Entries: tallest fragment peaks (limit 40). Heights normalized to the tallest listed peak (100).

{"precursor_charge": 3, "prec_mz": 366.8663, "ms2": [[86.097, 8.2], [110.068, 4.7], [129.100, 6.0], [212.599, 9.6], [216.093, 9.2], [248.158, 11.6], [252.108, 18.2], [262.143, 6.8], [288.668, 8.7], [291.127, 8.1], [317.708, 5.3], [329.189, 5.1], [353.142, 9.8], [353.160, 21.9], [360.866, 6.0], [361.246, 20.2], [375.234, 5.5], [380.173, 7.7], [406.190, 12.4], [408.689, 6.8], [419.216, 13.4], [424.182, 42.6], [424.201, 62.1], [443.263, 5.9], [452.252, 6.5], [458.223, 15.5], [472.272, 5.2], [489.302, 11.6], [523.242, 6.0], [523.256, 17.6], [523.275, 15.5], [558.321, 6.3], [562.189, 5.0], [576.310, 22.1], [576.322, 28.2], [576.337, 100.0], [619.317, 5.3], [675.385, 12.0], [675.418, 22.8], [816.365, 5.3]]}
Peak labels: 248.158: y2 +TK; 361.246: y3 +L; 489.302: y4 +Q; 576.337: y5 +S; 288.668: y5²⁺; 252.108: b2 +HN; 353.160: b3 +T; 424.201: b4 +A; 212.599: b4²⁺; 523.256: b5 +V; 129.100: y1-H2O; 472.272: y4-NH3; 558.321: y5-H2O; 406.190: b4-H2O; 360.866: precursor-H2O³⁺; 86.097: Imm-L/I; 110.068: Imm-H
Best match: HNTAVSQLTK
Match confidence: 99%
Modifications: none
Formula: C46H79N15O16
Error: -5.3 ppm
Intensity explained: 55%
Protein's organism: Homo sapiens
Neutral mass: 1097.577 Da

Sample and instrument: Sample from Homo sapiens. Recorded for this sample: material: induced pluripotent stem cells; strain: 32R1-P32. Digestion was done with trypsin. These spectra were measured on TripleTOF 5600.